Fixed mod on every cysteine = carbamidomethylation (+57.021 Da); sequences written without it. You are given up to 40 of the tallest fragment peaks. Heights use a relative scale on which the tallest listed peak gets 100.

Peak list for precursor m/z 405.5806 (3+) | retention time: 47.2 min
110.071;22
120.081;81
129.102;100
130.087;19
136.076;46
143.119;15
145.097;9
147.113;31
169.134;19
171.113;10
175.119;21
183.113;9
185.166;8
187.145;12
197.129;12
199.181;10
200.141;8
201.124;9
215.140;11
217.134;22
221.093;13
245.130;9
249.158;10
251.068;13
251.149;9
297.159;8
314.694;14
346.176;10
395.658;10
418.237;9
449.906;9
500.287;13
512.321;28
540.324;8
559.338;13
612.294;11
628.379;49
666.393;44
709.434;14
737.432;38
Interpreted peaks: 147.113: y1 | 418.237: y3 | 628.379: y5 | 314.694: y5^2+ | 559.338: y9^2+ | 245.130: b2 | 346.176: b3 | 129.102: y1-H2O | 130.087: y1-NH3 | 666.393: b6-H2O | 217.134: a2 | 120.081: immonium F
ID: PFTIKPLDRK (0.99)
Calculated monoisotopic mass: 1213.7183 Da | Explained intensity: 50% | Cleavages seen: 6 of 9 | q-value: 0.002 | Measured neutral mass: 1213.720 Da | Order not shown by the fragments: I4-K5, P6-L7, D8-R9

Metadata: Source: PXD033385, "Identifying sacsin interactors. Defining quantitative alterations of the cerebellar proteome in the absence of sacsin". Species in the dataset: Homo sapiens and Mus musculus. Recorded for this sample: strain: C57BL/6; material: cerebellum; genotype: Sacs knockout; extract: whole tissue lysate (8 M urea); method: Orbitrap Exploris 480. For digestion, trypsin was used. The fragmentation method was HCD.